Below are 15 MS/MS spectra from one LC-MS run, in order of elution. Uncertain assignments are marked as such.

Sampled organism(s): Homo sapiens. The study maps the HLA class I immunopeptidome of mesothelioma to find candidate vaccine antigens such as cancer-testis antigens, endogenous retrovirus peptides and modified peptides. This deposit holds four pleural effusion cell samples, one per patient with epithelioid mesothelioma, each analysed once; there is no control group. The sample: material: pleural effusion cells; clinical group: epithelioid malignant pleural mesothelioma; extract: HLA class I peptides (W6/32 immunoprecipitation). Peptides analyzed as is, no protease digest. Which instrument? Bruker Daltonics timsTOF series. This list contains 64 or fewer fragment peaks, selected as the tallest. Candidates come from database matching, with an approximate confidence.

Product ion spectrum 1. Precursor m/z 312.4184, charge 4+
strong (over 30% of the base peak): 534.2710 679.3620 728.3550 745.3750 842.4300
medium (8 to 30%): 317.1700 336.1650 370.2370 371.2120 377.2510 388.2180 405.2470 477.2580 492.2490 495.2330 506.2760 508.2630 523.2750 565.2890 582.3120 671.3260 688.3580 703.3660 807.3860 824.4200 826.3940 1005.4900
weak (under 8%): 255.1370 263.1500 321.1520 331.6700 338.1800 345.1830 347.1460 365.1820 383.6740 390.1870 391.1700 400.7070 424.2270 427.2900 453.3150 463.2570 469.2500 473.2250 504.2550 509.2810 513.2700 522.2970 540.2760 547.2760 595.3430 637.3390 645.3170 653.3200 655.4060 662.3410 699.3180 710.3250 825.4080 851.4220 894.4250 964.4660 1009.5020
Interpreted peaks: none
Proposed peptides: unassigned

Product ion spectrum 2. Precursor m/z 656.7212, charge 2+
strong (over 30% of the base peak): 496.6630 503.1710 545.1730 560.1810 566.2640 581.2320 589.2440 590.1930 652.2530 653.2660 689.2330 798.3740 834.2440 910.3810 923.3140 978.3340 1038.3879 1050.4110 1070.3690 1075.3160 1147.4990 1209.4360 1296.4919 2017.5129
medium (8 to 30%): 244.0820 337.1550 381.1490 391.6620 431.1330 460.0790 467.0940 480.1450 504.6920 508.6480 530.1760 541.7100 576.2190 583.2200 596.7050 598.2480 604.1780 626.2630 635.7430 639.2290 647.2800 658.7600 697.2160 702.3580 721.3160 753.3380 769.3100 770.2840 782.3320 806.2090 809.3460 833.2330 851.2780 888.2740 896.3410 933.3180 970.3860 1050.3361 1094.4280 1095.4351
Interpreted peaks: none
Proposed peptides: not identified

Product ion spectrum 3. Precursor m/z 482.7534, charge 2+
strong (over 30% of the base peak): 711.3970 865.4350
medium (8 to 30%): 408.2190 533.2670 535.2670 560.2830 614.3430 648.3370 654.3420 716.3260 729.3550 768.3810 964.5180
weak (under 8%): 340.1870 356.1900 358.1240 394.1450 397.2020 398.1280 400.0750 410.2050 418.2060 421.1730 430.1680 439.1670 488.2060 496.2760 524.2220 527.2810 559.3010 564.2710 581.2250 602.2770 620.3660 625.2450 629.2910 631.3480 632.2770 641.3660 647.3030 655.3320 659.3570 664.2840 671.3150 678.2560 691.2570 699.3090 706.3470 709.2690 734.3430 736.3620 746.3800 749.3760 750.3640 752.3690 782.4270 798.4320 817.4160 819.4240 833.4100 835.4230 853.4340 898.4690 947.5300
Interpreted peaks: 654.3420 y_6; 768.3810 y_7; 865.4350 y_8; 746.3800 b_7; 833.4100 b_8; 750.3640 y_7-H2O; 729.3550 b_7-NH3; 560.2830 internal PNKGY; 647.3030 internal PNKGYS
Proposed peptides:
- VPNKGYSSL | very high, 98%
Theoretical neutral mass: 963.5025 Da
Explained intensity: 34%

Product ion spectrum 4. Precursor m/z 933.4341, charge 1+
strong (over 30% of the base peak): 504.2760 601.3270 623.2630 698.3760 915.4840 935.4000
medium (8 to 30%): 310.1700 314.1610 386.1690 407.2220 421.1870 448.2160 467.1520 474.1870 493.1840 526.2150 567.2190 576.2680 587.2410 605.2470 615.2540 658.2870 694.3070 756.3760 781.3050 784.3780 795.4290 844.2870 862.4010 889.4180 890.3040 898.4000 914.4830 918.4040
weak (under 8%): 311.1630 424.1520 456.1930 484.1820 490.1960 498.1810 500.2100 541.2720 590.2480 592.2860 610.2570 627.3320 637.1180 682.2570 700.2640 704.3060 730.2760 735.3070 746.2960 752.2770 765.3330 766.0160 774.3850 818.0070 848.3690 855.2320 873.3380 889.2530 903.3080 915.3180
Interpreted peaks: 526.2150 y_5; 623.2630 y_6; 694.3070 y_7; 765.3330 y_8; 862.4010 y_9; 311.1630 b_4; 784.3780 b_9; 605.2470 y_6-H2O; 592.2860 b_7-H2O; 756.3760 a_9
Proposed peptides:
- APAAPTTSSM | high, 95%
Theoretical neutral mass: 932.4273 Da
Explained intensity: 23%

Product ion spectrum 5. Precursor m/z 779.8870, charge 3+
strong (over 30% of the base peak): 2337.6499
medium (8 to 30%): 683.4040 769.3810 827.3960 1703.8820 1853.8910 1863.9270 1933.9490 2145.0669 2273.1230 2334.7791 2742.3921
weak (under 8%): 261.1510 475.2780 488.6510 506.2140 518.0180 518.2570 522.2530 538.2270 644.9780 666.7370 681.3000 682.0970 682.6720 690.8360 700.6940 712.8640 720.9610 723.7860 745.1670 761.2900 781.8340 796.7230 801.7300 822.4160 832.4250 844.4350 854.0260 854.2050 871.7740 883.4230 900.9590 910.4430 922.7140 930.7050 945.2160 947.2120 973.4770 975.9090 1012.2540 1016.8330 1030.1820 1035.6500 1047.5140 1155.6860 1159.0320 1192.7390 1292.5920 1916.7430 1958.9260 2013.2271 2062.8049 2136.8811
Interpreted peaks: none
Proposed peptides: not identified

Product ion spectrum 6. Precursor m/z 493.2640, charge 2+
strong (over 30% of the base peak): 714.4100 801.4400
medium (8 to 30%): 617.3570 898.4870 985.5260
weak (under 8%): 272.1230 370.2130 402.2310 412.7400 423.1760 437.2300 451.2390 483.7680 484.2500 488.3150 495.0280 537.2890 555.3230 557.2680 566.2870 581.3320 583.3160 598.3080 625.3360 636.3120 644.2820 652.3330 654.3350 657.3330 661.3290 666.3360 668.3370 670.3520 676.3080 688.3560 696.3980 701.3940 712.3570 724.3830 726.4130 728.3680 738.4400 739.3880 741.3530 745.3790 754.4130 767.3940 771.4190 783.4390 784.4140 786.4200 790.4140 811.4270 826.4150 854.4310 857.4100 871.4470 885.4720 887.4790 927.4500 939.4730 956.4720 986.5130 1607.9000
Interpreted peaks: 488.3150 y_4; 617.3570 y_5; 714.4100 y_6; 801.4400 y_7; 898.4870 y_8; 272.1230 b_3; 741.3530 b_7; 854.4310 b_8; 696.3980 y_6-H2O; 783.4390 y_7-H2O; 784.4140 y_7-NH3; 636.3120 b_6-H2O; 985.5260 precursor; 583.3160 internal PERSL; 986.5130 precursor iso1
Proposed peptides:
- SPSPERSLL | very high, 99%
Theoretical neutral mass: 984.5240 Da
Explained intensity: 69%

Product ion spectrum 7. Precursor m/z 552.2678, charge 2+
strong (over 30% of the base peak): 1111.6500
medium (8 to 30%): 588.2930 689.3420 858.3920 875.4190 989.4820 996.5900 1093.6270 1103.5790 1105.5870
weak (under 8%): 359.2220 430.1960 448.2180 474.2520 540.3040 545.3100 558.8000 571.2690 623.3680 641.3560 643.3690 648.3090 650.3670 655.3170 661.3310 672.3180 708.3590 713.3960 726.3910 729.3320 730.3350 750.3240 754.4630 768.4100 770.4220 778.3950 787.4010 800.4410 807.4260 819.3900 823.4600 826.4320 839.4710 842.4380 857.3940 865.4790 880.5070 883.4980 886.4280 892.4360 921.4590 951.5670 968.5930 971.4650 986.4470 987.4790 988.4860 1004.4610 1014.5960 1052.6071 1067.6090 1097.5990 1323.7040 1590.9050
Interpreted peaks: none
Proposed peptides: unidentified

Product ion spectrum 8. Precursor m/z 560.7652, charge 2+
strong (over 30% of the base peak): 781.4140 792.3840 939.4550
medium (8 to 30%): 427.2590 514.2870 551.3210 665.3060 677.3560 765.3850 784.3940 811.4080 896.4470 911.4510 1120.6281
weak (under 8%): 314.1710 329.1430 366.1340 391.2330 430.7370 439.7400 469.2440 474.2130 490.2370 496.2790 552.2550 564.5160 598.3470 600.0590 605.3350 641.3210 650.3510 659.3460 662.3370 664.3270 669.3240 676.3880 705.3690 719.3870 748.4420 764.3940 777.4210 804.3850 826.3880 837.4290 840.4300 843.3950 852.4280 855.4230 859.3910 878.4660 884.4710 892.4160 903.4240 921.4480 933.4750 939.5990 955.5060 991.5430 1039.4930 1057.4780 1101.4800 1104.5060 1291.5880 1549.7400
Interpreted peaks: 329.1430 y_2; 314.1710 b_4; 427.2590 b_5; 514.2870 b_6; 677.3560 b_7; 792.3840 b_8; 939.4550 b_9; 496.2790 b_6-H2O; 659.3460 b_7-H2O; 921.4480 b_9-H2O; 911.4510 a_9; 552.2550 precursor-NH3++
Proposed peptides:
- GAKGLSYDFY | high, 95%
Theoretical neutral mass: 1119.5237 Da
Explained intensity: 37%

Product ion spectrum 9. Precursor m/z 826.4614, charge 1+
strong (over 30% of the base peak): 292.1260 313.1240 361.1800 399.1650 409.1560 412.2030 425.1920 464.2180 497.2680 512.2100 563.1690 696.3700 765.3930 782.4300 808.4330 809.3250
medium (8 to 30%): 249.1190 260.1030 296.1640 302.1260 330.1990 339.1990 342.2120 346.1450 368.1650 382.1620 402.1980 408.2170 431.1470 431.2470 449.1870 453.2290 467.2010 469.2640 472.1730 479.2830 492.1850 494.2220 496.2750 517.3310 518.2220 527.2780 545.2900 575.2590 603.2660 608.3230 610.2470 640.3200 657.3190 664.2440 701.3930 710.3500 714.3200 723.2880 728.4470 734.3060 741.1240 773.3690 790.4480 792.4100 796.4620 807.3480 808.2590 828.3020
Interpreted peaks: 330.1990 y_3; 431.2470 y_4; 545.2900 y_6; 339.1990 b_4; 497.2680 b_6; 527.2780 y_6-H2O
Proposed peptides:
- APLGGTPTL | high, 90%
Theoretical neutral mass: 825.4596 Da
Explained intensity: 13%

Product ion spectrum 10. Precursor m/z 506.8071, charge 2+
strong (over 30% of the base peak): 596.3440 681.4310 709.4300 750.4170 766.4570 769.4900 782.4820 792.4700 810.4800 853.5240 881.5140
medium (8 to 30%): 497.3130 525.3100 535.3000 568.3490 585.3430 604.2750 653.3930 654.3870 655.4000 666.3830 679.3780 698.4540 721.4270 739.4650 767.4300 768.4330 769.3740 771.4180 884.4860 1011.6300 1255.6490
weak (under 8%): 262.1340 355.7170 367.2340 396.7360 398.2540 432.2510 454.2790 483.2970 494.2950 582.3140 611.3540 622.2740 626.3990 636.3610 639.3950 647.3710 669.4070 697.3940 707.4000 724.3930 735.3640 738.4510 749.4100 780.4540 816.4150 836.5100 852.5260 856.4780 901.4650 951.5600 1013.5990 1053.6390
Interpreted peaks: none
Proposed peptides: no peptide assigned
Seems to contain ions of: APRTVALTAL [z=2] - 525.3100 b_5; 596.3440 b_6; 709.4300 b_7; 810.4800 b_8; 881.5140 b_9

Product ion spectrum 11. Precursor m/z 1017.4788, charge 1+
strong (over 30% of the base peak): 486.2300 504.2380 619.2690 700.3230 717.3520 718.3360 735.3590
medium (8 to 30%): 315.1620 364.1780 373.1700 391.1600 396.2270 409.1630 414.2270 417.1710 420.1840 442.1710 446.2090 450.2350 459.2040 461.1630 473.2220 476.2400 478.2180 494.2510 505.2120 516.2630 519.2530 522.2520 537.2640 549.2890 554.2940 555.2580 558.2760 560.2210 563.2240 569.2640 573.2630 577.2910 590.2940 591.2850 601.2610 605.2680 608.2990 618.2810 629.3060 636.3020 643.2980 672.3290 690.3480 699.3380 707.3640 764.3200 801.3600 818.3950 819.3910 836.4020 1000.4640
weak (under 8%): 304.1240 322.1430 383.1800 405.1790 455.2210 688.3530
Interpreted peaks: 717.3520 y_7; 818.3950 y_8; 486.2300 b_5; 700.3230 b_7; 643.2980 y_6-NH3; 699.3380 y_7-H2O; 801.3600 y_8-NH3; 672.3290 a_7; 1000.4640 precursor-NH3
Proposed peptides:
- AQTGQVDGEL | high, 90%
Theoretical neutral mass: 1016.4775 Da
Explained intensity: 22%
Further peaks fit a co-eluting peptide: GTYSLNVTY [z=1] - 322.1430 b_3; 522.2520 b_5; 636.3020 b_6; 735.3590 b_7

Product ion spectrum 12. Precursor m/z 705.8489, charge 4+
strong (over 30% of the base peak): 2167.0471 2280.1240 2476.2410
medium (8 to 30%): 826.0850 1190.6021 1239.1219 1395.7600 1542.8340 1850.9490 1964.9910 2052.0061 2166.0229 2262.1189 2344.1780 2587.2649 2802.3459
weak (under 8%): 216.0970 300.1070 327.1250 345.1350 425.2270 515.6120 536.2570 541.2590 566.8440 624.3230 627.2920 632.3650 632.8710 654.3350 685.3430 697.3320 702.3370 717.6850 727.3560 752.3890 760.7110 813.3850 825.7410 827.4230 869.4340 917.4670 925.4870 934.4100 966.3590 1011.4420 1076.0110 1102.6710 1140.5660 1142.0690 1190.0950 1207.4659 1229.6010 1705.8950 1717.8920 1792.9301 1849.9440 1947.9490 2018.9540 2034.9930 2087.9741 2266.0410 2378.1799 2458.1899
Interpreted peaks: none
Proposed peptides: no reliable match

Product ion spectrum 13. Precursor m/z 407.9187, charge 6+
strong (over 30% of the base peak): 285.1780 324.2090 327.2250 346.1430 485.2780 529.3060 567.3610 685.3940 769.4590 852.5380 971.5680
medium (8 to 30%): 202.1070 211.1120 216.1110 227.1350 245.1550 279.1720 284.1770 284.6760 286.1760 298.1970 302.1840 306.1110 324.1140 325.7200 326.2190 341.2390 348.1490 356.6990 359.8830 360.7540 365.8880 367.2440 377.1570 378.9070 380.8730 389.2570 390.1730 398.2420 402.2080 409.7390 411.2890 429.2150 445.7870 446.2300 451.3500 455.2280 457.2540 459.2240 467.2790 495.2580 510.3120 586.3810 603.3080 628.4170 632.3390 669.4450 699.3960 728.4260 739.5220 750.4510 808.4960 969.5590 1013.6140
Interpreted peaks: none
Proposed peptides: unknown

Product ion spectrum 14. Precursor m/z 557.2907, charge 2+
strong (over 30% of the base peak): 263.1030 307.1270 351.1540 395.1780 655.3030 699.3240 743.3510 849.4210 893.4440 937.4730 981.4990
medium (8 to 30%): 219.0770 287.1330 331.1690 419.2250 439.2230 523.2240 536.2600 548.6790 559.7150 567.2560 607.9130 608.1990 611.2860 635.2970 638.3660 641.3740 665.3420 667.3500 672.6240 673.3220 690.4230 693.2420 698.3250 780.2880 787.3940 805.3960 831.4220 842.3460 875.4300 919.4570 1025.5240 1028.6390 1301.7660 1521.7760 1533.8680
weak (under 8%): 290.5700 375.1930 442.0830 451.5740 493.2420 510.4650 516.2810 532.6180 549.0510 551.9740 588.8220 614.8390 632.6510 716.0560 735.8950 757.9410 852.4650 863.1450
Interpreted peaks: none
Proposed peptides: not identified

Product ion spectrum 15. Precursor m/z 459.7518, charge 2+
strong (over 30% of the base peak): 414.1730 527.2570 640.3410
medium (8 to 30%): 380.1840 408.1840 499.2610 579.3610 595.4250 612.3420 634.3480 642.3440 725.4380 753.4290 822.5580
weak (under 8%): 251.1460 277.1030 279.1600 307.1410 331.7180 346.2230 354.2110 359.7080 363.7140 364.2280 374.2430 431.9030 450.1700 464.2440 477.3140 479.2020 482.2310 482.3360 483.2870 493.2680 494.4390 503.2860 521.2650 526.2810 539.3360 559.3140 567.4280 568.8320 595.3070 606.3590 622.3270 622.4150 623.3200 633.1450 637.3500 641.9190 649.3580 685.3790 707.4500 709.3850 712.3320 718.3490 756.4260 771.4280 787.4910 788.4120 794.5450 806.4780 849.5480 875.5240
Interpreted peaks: none
Proposed peptides: unidentified